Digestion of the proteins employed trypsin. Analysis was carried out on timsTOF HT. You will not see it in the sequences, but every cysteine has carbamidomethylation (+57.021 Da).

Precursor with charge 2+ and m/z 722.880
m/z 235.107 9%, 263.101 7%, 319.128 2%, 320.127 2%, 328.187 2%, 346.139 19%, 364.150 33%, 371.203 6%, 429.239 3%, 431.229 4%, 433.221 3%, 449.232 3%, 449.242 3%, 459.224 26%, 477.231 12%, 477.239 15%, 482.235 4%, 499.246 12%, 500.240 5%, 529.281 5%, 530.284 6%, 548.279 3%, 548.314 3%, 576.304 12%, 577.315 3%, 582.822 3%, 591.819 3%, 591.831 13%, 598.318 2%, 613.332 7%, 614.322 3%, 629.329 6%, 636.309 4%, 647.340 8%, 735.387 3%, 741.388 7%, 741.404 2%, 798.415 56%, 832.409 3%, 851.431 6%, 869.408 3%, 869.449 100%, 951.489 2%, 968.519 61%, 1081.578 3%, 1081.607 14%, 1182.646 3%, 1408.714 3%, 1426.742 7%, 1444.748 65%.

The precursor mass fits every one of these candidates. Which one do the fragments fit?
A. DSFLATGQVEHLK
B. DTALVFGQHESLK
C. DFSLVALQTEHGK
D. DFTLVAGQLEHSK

D.

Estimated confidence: 99%
Ion assignments:
869.45  y8
1444.75  p
968.52  y9
798.42  y7
364.15  b3
459.22  b4-H2O
346.14  b3-H2O
1081.61  y10
591.83  y11^2
576.30  b5
477.23  b4
235.11  a2
647.34  b6
263.10  b2
741.39  y6
613.33  y5
371.20  y3
629.33  b6-H2O
851.43  y8-H2O
500.24  y4
482.24  y4-H2O
582.82  y11-H2O^2
449.24  a4
1182.65  y11
832.41  b8
951.49  y9-NH3